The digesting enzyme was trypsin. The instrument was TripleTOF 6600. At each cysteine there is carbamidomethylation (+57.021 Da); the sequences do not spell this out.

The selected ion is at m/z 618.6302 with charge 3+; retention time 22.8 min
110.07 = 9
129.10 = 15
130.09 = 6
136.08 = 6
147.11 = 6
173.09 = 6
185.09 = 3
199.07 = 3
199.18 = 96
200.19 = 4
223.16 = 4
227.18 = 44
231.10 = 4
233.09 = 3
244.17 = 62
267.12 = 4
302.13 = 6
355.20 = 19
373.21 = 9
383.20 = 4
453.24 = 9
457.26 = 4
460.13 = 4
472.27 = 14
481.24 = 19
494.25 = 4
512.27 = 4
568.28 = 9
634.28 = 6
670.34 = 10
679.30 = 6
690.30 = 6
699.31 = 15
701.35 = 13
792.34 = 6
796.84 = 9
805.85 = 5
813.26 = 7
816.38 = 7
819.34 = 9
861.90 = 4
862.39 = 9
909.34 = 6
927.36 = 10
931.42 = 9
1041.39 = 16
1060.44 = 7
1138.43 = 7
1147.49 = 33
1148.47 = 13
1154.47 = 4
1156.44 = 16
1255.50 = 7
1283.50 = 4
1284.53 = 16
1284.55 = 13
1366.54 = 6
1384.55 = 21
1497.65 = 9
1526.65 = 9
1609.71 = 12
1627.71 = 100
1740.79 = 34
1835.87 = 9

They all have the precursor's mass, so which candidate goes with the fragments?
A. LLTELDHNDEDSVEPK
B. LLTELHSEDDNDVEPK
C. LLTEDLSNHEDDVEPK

The answer is LLTELHSEDDNDVEPK, option B. Series b and y, matched ions: 12 for A, 16 for B and 11 for C.

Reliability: 0.99
Fragment ions: 110.07 [immonium H], 129.10 [y1-H2O], 130.09 [y1-NH3], 147.11 [y1], 199.18 [a2], 227.18 [b2], 231.10 [internal TE], 244.17 [y2], 355.20 [y3-H2O], 373.21 [y3], 453.24 [b8-H2O++], 457.26 [b4], 472.27 [y4], 481.24 [internal TELH], 690.30 [y12-H2O++], 699.31 [y12++], 701.35 [y6], 796.84 [b14-H2O++], 805.85 [b14++], 816.38 [y7], 861.90 [y15-H2O++], 862.39 [y15-NH3++], 1060.44 [y9], 1147.49 [y10], 1284.53 [y11], 1526.65 [y13], 1609.71 [y14-H2O], 1627.71 [y14], 1740.79 [y15]